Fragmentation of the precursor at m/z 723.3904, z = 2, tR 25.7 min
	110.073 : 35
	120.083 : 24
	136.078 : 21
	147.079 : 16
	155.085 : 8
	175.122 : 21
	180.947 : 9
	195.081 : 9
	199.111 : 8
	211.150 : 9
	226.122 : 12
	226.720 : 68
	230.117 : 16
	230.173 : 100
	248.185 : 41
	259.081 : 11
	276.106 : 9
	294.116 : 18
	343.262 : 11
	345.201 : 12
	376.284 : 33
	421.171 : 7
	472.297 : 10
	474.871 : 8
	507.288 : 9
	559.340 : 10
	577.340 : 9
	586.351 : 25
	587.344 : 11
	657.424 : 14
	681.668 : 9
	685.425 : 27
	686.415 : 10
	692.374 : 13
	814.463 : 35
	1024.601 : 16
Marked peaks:
147.079	y1 +Q
294.116	y2 +M[Oxidation]
343.262	b1 +[TMT6plex]-L
472.297	b2 +E
586.351	b3 +N
685.425	b4 +V
814.463	b5 +E
1024.601	b7 +PL
230.117	y2-CH4SO
276.106	y2-H2O
657.424	a4
230.173	intact tag
Assignment: [TMT6plex]-LENVEPLQM[Oxidation]Q - 99%
PTMs: a TMT 6/10/11-plex tag on the N-terminus and oxidation on M9; Theoretical neutral mass: 1444.7435 Da; Precursor error: +15.7 ppm; Backbone bonds with an ion: 8 of 9; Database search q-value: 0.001; Measured neutral mass: 1444.766 Da; Residues the ladder does not order: P6-L7

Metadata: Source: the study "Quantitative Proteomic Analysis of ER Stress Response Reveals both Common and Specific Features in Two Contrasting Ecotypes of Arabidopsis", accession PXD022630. Sample source (organism): Arabidopsis thaliana. Sample details: material: whole seedlings. The sample was digested using trypsin. Setup: Q Exactive, HCD.